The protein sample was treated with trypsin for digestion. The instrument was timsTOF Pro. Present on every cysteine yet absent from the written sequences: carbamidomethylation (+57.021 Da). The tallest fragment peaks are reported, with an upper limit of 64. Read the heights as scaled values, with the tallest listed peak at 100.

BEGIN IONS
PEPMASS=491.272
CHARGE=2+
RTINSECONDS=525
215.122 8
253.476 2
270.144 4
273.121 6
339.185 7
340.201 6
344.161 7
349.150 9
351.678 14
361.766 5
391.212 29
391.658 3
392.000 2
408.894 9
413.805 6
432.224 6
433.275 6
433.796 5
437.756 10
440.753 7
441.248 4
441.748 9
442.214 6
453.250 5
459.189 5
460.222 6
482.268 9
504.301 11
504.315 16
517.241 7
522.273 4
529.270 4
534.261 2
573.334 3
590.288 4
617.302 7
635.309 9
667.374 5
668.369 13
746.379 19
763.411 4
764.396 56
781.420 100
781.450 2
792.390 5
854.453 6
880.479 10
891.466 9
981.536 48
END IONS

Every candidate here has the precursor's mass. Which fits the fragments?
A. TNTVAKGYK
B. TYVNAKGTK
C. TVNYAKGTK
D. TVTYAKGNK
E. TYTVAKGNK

Pick C, TVNYAKGTK. The b and y ions that match come to 2 for A, 5 for B, 8 for C, 4 for D and 2 for E.

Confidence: 0.99
Identified fragments:
| m/z | ion |
|---|---|
| 781.420 | y7 |
| 764.396 | y7-NH3 |
| 981.536 | prec |
| 391.212 | y7++ |
| 504.315 | y5 |
| 880.479 | y8 |
| 349.150 | internal-NYA |
| 482.268 | prec-H2O++ |
| 339.185 | b6++ |
| 440.753 | y8++ |
| 460.222 | b4-H2O |
| 433.275 | y4 |
| 667.374 | y6 |
| 763.411 | y7-H2O |